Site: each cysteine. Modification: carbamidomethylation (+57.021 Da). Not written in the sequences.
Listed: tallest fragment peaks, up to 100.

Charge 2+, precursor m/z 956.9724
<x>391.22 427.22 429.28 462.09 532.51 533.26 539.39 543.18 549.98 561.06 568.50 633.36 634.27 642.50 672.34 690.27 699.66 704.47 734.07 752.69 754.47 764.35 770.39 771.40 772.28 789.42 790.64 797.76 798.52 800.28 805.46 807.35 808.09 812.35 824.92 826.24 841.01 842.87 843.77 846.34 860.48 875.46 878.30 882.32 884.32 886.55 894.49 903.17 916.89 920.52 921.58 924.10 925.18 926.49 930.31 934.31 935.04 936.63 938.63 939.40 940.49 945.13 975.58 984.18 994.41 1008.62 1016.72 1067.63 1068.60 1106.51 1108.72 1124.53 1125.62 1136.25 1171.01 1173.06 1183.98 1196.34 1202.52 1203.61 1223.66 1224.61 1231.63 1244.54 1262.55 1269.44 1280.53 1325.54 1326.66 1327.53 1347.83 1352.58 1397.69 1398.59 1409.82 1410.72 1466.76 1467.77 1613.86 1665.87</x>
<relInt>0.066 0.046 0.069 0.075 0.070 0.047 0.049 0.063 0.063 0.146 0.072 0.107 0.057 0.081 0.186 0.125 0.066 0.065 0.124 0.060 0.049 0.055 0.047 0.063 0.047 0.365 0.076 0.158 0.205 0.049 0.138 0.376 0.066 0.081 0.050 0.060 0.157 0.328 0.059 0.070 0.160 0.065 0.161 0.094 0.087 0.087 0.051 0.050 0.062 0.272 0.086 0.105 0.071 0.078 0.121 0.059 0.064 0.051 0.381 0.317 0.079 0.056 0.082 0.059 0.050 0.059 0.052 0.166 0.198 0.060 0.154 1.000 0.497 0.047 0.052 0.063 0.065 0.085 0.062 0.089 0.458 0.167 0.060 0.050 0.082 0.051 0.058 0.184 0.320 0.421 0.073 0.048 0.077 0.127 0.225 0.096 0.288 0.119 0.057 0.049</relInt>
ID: EVAFGGEVGFDTATGNLTK
Probability: 99%
Competing matches: n/a
Matched intensity: 49%
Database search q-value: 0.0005
Source protein: Uncharacterized protein (KP509_14G020600, A0A8T2TCU4)
Location: 139-157
Neutral mass: 1911.930 Da
Residues whose order the peaks leave open: E1-V2, G6-E7, T14-L17, T18-K19
Ion assignments: 429.28 b4-H2O | 533.26 a6 | 633.36 y6 | 634.27 y6 iso1 | 672.34 b7-H2O | 690.27 b7 | 704.47 y7 | 734.07 y15++ | 771.40 b8-H2O | 789.42 b8 | 798.52 y16-H2O++ | 805.46 y8 | 807.35 y16++ | 842.87 y17++ | 846.34 b9 | 920.52 y9 | 921.58 y9 iso1 | 975.58 b10-H2O | 1067.63 y10 | 1106.51 y11-H2O | 1124.53 y11 | 1125.62 y11 iso1 | 1223.66 y12 | 1224.61 y12 iso1 | 1262.55 b13-H2O | 1280.53 b13 | 1409.82 y14 | 1410.72 y14 iso1 | 1466.76 y15 | 1467.77 y15 iso1 | 1613.86 y16 | 1665.87 b17

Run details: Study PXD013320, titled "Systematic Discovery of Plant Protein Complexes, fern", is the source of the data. Sample origin: Ceratopteris richardii. Experimental condition: run type: fraction series; material: frond extract; extract: native extract, size exclusion chromatography. The proteins had been digested by trypsin. Tandem mass spectra were obtained on Orbitrap Fusion. The fragment scans are low resolution (about ±0.5 m/z).